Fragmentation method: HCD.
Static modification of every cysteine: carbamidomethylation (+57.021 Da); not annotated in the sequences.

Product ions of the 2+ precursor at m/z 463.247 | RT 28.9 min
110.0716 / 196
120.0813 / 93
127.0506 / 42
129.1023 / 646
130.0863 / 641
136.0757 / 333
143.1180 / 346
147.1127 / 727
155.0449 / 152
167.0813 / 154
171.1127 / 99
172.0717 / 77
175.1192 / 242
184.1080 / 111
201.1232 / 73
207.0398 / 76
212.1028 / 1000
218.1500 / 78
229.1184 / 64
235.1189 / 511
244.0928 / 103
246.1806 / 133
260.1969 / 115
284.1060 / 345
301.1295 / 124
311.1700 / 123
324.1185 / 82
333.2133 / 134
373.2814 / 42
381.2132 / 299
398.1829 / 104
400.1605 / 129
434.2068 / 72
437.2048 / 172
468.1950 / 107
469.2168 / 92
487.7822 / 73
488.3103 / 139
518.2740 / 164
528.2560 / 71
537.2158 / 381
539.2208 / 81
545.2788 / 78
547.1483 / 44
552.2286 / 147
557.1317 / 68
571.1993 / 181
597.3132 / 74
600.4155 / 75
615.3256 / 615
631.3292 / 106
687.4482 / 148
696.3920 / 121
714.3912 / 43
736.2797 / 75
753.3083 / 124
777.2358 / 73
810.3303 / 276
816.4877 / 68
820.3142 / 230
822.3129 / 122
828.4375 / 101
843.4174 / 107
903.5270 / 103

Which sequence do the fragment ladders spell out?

The 2+ precursor at m/z 463.247 corresponds to a neutral mass of 924.479 Da.

The y series goes from the C-terminus, and its starting value is water plus a proton (19.018):
y1 147.1127: +128.0949 = K
y2 218.1500: +71.0373 = A
y3 381.2132: +163.0632 = Y
y4 518.2740: +137.0608 = H
y5 615.3256: +97.0516 = P
y6 714.3912: +99.0656 = V
y7 828.4375: +114.0463 = N
Remainder from the last y ion to MH+: 97.05 = P

b series, N-terminal residue first, counted from a proton (1.007):
b2 212.1028: +211.0955 = a gap, perhaps N + P
b3 311.1700: +99.0672 = V
b5 545.2788: +234.1088 = a gap, perhaps A + Y, or F + S, or H + P
Subtracting water and the last b ion from MH+: 362.20 = a gap (residues unknown)

The peptide that matches is PNVPHYAK, with a calculated mass of 924.482 Da.

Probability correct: 0.99
Fragment ions: b(2) 212.1028; y(1) 147.1127; y(1)-H2O 129.1023; y(1)-NH3 130.0863; y(5) 615.3256; immonium Y 136.0757; y(3) 381.2132; immonium H 110.0716; y(4) 518.2740; b(3) 311.1700; a(2) 184.1080; PHY internal 398.1829; y(7) 828.4375; PHYA internal 469.2168; y(2) 218.1500; b(5) 545.2788; y(2)-NH3 201.1232; b(5)-NH3 528.2560; y(6) 714.3912